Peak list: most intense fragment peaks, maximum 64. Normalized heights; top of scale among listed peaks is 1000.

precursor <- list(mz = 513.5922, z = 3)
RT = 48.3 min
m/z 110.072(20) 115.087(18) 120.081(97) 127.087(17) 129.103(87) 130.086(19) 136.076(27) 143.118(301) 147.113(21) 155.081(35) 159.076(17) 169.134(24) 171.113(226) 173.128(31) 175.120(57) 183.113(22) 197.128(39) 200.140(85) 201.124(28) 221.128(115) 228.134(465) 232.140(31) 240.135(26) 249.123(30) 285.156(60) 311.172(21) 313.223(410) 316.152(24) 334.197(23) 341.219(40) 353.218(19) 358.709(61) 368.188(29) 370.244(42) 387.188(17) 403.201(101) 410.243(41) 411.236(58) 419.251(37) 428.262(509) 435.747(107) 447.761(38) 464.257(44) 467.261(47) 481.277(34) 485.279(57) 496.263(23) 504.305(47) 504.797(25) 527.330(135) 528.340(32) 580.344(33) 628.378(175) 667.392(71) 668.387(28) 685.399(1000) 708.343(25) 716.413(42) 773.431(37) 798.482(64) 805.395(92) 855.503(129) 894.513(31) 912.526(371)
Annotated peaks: 221.128 is a2 | 403.201 is y7(2+) | 120.081 is imm F | 805.395 is y7 | 175.120 is y1 | 249.123 is b2 | 708.343 is y6 | 496.263 is y4 | 110.072 is imm H
Match: TFSLDAVPPDHSPR - fairly high, 90%
Molecular formula: C68H103N19O22
Precursor error: +1.5 ppm
Bonds covered: 5 of 13
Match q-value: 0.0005
Source protein: Rhotekin (RTKN, Q9BST9)
Position in protein: 518-531
Protein's organism: Homo sapiens
Residues the ladder does not order: T1-F2, S3-V7, P9-D10, H11-P13

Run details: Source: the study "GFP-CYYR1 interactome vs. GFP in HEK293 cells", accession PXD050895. Source organism: Homo sapiens. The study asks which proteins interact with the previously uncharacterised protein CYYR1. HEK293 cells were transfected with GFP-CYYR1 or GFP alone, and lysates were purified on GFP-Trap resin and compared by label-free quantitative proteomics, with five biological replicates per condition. Recorded for this sample: strain: HEK293; material: cell lysate; extract: GFP-Trap affinity pull-down. Digested with trypsin. Precursors were fragmented using HCD; instrument: Q Exactive HF-X.